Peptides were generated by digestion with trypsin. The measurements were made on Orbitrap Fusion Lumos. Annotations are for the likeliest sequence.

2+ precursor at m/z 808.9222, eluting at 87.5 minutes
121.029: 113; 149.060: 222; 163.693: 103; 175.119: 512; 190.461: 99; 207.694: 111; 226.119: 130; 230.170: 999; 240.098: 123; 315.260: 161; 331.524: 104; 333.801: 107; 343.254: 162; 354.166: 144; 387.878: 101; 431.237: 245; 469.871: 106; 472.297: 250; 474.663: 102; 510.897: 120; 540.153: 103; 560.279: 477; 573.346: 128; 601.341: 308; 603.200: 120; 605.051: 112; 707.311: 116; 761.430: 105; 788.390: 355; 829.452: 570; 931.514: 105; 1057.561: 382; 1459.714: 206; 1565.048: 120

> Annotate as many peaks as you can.
whole tag 230.170, b5 829.452, y1 175.119, y4 560.279, b7 1057.561, y6 788.390, b3 601.341, b2 472.297, y3 431.237, b1 343.254, a1 315.260, a3 573.346

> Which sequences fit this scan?
[TMT6plex]-LEELDLDEQQR
Certainty: 0.99

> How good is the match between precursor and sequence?
The calculated value is m/z 808.9201, and the resulting error is +2.6 ppm.

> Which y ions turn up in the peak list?
y1, y3, y4 and y6.

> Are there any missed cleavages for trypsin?
None were missed.